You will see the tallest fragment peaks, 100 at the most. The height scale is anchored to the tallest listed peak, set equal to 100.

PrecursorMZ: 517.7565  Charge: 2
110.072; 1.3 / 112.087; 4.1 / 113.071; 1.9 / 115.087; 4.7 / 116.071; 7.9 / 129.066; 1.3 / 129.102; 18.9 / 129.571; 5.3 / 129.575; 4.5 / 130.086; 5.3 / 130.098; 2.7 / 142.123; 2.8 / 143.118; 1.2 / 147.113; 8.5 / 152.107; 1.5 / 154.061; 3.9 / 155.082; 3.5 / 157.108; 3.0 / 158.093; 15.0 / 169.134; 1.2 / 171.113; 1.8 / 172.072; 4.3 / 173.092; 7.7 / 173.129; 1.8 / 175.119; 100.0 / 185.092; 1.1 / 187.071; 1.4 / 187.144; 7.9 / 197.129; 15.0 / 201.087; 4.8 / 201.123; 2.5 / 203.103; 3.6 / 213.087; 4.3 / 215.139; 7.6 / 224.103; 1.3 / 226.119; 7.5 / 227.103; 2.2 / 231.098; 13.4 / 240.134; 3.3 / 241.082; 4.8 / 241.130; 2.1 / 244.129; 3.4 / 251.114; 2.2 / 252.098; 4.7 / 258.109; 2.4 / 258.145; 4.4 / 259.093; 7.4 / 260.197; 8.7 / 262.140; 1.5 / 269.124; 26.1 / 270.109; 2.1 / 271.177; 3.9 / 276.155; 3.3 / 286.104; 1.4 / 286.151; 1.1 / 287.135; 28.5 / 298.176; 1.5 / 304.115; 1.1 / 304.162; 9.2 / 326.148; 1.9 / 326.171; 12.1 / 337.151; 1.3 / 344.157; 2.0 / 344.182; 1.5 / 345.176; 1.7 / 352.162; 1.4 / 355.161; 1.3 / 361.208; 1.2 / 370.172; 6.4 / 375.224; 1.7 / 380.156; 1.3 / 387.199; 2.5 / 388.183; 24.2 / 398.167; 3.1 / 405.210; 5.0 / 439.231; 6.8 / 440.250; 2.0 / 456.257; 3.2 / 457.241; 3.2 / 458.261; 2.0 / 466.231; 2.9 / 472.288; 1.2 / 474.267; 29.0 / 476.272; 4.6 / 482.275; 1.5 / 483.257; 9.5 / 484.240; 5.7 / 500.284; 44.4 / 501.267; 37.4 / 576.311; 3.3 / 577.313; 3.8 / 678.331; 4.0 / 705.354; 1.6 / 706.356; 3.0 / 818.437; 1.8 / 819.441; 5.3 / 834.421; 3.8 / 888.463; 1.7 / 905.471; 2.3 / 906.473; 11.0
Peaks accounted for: 129.102 is y1-H2O+; 130.086 is y1-NH3+; 147.113 is y1+; 173.092 is a2+; 201.087 is b2+; 258.109 is b3+; 258.145 is y2-H2O+; 276.155 is y2+; 375.224 is y3+; 458.261 is y4-H2O+; 476.272 is y4+; 678.331 is y6+; 834.421 is y8+
Best hit: AEGVSDTVEK (90%)
Elemental formula: C42H71N11O19; Calculated mass: 1033.4928 Da; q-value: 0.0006; Species: Mus musculus; Precursor neutral mass: 1033.498 Da

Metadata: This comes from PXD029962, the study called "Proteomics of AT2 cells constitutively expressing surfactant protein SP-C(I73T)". Material from Mus musculus was analysed. Conditions of this sample: strain: C57BL/6J; material: isolated lung alveolar type 2 cells; genotype: Sftpc I73T knock-in (I73T/CreERT). For digestion, trypsin was used. The mass spectrometer used was Q Exactive HF, with HCD as the fragmentation method.